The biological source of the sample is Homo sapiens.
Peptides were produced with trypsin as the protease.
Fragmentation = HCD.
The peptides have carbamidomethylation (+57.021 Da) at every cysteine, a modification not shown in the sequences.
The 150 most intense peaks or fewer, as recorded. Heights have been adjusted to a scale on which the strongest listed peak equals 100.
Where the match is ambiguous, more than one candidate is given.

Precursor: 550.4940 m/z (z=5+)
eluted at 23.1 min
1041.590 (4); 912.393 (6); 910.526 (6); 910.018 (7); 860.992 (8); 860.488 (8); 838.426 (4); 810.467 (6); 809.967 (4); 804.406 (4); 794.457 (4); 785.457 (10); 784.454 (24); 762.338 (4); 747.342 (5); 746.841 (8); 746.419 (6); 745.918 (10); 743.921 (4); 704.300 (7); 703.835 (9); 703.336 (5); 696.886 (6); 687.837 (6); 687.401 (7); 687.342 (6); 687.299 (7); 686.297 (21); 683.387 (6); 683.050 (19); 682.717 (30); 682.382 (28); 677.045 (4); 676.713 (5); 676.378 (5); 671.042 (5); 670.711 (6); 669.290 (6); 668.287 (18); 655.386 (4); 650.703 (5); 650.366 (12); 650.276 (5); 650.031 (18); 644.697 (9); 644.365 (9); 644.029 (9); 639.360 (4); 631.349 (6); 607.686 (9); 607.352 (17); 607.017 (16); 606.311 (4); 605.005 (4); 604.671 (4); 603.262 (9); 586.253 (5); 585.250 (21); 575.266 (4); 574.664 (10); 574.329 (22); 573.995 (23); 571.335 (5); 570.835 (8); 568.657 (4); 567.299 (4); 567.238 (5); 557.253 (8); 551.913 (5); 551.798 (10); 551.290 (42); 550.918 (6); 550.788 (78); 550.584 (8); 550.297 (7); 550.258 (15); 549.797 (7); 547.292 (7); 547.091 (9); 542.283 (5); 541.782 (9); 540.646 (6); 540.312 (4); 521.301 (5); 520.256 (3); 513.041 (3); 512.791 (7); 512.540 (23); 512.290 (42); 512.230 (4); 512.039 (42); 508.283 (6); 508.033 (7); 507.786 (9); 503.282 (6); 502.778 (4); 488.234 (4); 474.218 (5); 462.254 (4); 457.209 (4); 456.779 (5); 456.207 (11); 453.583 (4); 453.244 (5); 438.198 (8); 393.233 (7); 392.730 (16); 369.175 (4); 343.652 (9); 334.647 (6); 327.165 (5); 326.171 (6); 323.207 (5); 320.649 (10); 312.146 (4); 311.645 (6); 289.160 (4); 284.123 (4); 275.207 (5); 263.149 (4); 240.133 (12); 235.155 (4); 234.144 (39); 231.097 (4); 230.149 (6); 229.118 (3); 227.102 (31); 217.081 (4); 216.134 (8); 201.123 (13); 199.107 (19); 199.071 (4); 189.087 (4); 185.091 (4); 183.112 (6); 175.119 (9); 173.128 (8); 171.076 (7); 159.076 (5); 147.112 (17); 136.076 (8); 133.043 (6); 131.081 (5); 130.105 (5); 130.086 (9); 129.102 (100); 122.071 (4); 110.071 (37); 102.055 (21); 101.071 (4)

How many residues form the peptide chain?
It contains 24 residues.

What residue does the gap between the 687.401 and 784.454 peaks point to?
The spacing comes out at 97.053. That corresponds to proline (P), residue mass 97.053.

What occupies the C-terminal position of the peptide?
Lysine [K].

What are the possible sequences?
#1 ESKEETPEVTKVNHVEKPPKVESK 99%

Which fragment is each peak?
147.112 [y1], 234.144 [y2], 462.254 [y4], 687.401 [y6], 784.454 [y7], 392.730 [y7(2+)], 456.779 [y8(2+)], 1041.590 [y9], 521.301 [y9(2+)], 570.835 [y10(2+)], 639.360 [y11(2+)], 745.918 [y13(2+)], 809.967 [y14(2+)], 540.312 [y14(3+)], 860.488 [y15(2+)], 573.995 [y15(3+)], 910.018 [y16(2+)], 607.017 [y16(3+)], 650.031 [y17(3+)], 682.382 [y18(3+)], 217.081 [b2], 474.218 [b4], 603.262 [b5], 129.102 [y1-H2O], 130.086 [y1-NH3], 216.134 [y2-H2O], 512.290 [y9-H2O(2+)], 199.071 [b2-H2O], 327.165 [b3-H2O], 456.207 [b4-H2O], 585.250 [b5-H2O], 686.297 [b6-H2O], 343.652 [b6-H2O(2+)], 912.393 [b8-H2O], 557.253 [b10-NH3(2+)], 102.055 [a1], 189.087 [a2], 575.266 [a5], 547.091 [parent-NH3(5+)], 173.128 [VT-CO internal], 183.112 [VT-H2O internal], 199.107 [TP internal], 201.123 [VT internal], 227.102 [PE internal], 229.118 [EV internal], 230.149 [TK internal], 231.097 [ET internal], 323.207 [KPP internal], 326.171 [PEV internal], 488.234 [KEET internal], 110.071 [Imm-H], 130.105 [y1-H2O isotope], 393.233 [y7(2+) isotope], 457.209 [b4-H2O isotope], 512.791 [y9-H2O(2+) isotope], 540.646 [y14(3+) isotope], 547.292 [parent-NH3(5+) isotope], 571.335 [y10(2+) isotope], 574.329 [y15(3+) isotope], 574.664 [y15(3+) 2nd isotope], 586.253 [b5-H2O isotope], 607.352 [y16(3+) isotope], 607.686 [y16(3+) 2nd isotope], 650.366 [y17(3+) isotope], 650.703 [y17(3+) 2nd isotope], 682.717 [y18(3+) isotope], 683.050 [y18(3+) 2nd isotope], 683.387 [y18(3+) 3rd isotope], 687.299 [b6-H2O isotope], 746.419 [y13(2+) isotope], 785.457 [y7 isotope], 810.467 [y14(2+) isotope], 860.992 [y15(2+) isotope], 910.526 [y16(2+) isotope]

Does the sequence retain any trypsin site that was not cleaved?
3 altogether: after K3, K11 and K20.

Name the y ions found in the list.
y1, y2, y4, y6, y7, y8, y9, y10, y11, y13, y14, y15, y16, y17 and y18.

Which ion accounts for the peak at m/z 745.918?
At m/z 745.918 the ion is y13(2+), which denotes the last 13 residues (VNHVEKPPKVESK), charge 2+.

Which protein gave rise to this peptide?
Microtubule-associated protein 1B (MAP1B, P46821), residues 560 to 583.